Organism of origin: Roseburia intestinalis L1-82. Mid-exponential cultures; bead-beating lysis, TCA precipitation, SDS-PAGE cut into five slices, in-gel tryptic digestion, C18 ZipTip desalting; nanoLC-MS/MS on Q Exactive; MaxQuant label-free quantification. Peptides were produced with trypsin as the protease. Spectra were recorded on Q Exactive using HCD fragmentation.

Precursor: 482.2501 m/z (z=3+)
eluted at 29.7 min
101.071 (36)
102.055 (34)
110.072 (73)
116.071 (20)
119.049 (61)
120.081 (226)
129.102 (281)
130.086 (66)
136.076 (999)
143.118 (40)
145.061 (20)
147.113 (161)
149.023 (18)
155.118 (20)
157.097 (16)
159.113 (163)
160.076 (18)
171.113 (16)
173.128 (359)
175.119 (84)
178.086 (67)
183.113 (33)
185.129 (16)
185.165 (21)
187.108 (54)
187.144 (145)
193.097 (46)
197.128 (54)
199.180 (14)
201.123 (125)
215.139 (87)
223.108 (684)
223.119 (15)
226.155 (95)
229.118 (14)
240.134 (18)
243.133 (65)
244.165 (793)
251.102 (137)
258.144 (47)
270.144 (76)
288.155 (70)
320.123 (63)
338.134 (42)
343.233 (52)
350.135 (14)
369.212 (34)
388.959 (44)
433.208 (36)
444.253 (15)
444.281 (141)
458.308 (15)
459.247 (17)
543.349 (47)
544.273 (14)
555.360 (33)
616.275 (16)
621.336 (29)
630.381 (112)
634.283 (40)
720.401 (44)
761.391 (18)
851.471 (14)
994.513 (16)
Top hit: SYSLGSGYSVTVPK, probability 99%
Modifications: none
Formula: C65H101N15O22
Calculated mass: 1443.7246 Da
Precursor mass error: +2.7 ppm
Explained intensity: 78%
Bonds covered: 9 of 13
Protein: Uncharacterized protein (RIL182_02464, C7GH51)
Species: Roseburia intestinalis
Measured neutral mass: 1443.728 Da
Matched peaks:
m/z 147.113: y1
m/z 244.165: y2
m/z 343.233: y3
m/z 444.281: y4
m/z 543.349: y5
m/z 630.381: y6
m/z 994.513: y10
m/z 251.102: b2
m/z 338.134: b3
m/z 129.102: y1-H2O
m/z 130.086: y1-NH3
m/z 226.155: y2-H2O
m/z 320.123: b3-H2O
m/z 433.208: b4-H2O
m/z 634.283: b7-H2O
m/z 223.108: a2
m/z 143.118: int. LG-CO
m/z 145.061: int. GS
m/z 159.113: int. SV-CO
m/z 171.113: int. LG
m/z 173.128: int. SL-CO
m/z 183.113: int. SL-H2O
m/z 187.108: int. SV
m/z 197.128: int. VP
m/z 201.123: int. SL
m/z 240.134: int. SLG-H2O
m/z 258.144: int. SLG
m/z 270.144: int. SVT-H2O
m/z 288.155: int. SVT
m/z 136.076: imm(Y)